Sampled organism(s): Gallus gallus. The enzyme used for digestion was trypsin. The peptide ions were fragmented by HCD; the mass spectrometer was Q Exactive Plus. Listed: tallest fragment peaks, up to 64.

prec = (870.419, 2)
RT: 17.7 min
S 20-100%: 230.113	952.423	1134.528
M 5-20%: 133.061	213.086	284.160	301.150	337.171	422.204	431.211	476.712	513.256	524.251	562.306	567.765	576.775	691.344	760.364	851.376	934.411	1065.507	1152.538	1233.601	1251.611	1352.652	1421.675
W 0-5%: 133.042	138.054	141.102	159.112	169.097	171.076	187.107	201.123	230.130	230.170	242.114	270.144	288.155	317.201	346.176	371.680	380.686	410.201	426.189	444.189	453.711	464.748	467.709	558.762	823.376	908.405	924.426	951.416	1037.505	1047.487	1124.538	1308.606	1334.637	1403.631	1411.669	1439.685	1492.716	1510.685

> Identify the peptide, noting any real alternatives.
(+229.16)-SSGTEC(+57.02)TLSVTSAPN
Match probability: 99%

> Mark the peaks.
133.042 -> C(cam) immonium, 133.061 -> y1, 141.102 -> internal AP-CO, 159.112 -> internal SV-CO, 169.097 -> internal AP, 187.107 -> internal SV, 201.123 -> internal LS, 213.086 -> y2-NH3, 230.113 -> y2, 230.170 -> whole tag, 270.144 -> internal SVT-H2O, 288.155 -> internal SVT, 301.150 -> y3, 317.201 -> b1, 562.306 -> b4, 691.344 -> b5, 823.376 -> a6, 851.376 -> b6, 924.426 -> a7, 934.411 -> b7-H2O, 952.423 -> b7, 1047.487 -> b8-H2O, 1065.507 -> b8, 1124.538 -> a9, 1134.528 -> b9-H2O, 1152.538 -> b9, 1233.601 -> b10-H2O, 1251.611 -> b10, 1334.637 -> b11-H2O, 1352.652 -> b11, 1421.675 -> b12-H2O, 1439.685 -> b12, 1492.716 -> b13-H2O

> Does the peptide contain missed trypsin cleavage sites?
Missed cleavages: none.

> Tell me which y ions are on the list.
y1, y2 and y3.

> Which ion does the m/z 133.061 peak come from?
m/z 133.061, ion y1, the last residue (N), charge 1+.

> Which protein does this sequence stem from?
Protein-glutamine gamma-glutamyltransferase 4 (RCJMB04_12c19, Q5ZK99), residues 95 to 109 (shared; other genes: 1).